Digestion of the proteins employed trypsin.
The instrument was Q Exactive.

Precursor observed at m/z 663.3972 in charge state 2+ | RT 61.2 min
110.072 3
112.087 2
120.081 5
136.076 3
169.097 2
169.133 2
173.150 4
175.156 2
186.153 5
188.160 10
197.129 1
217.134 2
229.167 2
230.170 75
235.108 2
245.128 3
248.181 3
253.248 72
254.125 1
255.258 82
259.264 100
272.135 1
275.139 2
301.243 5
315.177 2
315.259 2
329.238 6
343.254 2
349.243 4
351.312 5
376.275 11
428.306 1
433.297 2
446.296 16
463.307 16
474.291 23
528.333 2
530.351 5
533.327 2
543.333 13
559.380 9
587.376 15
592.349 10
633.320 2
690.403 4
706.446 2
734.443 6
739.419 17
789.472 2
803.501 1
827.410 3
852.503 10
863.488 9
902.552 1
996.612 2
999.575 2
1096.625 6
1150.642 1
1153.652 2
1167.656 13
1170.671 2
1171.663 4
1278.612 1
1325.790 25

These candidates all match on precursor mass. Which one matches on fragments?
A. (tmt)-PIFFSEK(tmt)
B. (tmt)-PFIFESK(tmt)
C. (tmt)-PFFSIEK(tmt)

Answer: B ((tmt)-PFIFESK(tmt)).

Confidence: 0.99
Fragment ions: 120.081 = immonium F, 230.170 = whole tag, 376.275 = y(1), 446.296 = a(2), 463.307 = y(2), 474.291 = b(2), 559.380 = a(3), 587.376 = b(3), 592.349 = y(3), 706.446 = a(4), 734.443 = b(4), 739.419 = y(4), 852.503 = y(5), 863.488 = b(5), 999.575 = y(6), 1325.790 = prec